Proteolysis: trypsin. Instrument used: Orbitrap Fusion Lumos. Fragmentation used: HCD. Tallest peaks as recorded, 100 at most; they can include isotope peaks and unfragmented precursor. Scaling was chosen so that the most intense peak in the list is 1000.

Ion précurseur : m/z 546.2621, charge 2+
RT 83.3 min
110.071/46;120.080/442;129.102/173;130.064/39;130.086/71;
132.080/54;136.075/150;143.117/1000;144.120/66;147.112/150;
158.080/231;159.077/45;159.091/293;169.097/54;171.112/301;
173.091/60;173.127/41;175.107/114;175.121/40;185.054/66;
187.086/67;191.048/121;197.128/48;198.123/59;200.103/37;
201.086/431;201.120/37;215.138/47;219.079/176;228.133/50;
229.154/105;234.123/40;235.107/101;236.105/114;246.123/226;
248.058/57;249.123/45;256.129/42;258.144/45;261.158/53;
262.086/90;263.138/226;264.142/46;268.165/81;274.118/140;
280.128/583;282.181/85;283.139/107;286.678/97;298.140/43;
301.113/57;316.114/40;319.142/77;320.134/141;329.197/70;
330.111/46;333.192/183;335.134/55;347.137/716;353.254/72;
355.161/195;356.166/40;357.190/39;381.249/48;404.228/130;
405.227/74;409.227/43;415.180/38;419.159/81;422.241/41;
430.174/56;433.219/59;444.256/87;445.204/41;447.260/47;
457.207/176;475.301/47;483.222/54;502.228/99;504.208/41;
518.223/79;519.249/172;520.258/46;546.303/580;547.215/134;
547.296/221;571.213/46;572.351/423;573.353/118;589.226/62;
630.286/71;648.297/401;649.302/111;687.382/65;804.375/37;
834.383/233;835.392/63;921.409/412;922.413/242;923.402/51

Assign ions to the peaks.
y1+ (147.112), y2+ (333.192), y3+ (404.228), y4+ (519.249), y5+ (648.297), y6+ (834.383), y7+ (921.409), b2+ (171.112), b3+ (258.144), y1-H2O+ (129.102), y1-NH3+ (130.086), y4-NH3+ (502.228), y5-H2O+ (630.286), a2+ (143.117), internal-EDA (316.114), imm W (159.091), a2+ 13C (144.120), y5+ 13C (649.302), y6+ 13C (835.392), y7+ 13C (922.413)

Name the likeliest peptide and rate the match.
GLSWEDAWK
Posterior probability: 99%

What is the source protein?
Alpha-glucan phosphorylase 1 (PHS1, Q9LIB2), residues 424 to 432; the same sequence is also encoded elsewhere (other genes: 4).

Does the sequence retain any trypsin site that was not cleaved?
There are none.